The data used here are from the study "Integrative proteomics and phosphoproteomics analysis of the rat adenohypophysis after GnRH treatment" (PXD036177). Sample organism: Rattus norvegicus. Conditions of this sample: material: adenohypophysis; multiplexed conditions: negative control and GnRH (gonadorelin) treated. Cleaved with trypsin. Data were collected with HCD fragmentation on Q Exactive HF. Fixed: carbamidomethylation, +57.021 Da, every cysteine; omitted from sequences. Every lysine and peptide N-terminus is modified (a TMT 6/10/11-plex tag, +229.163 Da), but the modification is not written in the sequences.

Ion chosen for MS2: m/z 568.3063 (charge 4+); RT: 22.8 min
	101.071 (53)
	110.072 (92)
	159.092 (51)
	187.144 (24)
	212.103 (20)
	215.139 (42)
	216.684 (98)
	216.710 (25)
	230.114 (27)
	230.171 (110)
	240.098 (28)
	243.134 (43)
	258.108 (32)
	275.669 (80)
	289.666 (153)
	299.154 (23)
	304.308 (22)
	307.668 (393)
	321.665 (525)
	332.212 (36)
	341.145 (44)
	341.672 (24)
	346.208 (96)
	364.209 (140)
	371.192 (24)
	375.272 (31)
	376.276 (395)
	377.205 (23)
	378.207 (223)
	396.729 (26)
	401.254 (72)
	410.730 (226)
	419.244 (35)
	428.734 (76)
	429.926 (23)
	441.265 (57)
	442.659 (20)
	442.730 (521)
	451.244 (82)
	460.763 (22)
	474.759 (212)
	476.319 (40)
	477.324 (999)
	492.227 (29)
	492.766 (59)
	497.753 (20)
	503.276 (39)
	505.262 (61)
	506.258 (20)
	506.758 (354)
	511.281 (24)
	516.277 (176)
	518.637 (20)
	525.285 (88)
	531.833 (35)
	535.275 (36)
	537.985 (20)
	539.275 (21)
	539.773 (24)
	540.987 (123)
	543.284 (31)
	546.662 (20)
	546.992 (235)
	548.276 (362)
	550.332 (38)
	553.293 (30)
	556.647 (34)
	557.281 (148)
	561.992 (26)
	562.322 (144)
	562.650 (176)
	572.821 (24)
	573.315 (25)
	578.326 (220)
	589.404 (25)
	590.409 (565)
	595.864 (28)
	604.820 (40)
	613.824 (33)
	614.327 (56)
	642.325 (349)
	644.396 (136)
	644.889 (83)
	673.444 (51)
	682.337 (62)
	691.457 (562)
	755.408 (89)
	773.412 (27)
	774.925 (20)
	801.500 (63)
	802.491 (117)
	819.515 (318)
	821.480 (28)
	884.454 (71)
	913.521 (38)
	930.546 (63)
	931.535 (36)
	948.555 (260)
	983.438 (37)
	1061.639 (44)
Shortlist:
  HGEEWDPQKAEEK	good, 90%
Chemical formula: C92[13C]12H159N22[15N]3O31
Theoretical neutral mass: 2269.1947 Da
Matched intensity: 10%
Backbone bonds with an ion: 6 of 12
Protein match: Sperm-associated antigen 7 (Spag7, A6HG90)
Protein's organism: Rattus norvegicus
Observed mass: 2269.196 Da
Labelled peaks: 101.071 = immonium Q; 110.072 = immonium H; 159.092 = immonium W; 230.171 = tag ion; 341.672 = b4^2+; 376.276 = y1; 429.926 = y7^3+; 492.227 = b6^2+; 531.833 = y5^2+; 535.275 = b3-18; 553.293 = b3; 573.315 = y10^3+; 595.864 = y6^2+; 644.396 = y7^2+; 682.337 = b4; 983.438 = b6
Apparently also in the isolation window: M[Oxidation]QHLEQTLTK (3+, m/z 568.32): 477.324 = y2; 505.262 = b2; 590.409 = y3; 642.325 = b3; 691.457 = y4; 755.408 = b4; 819.515 = y5; 884.454 = b5; 948.555 = y6; 1061.639 = y7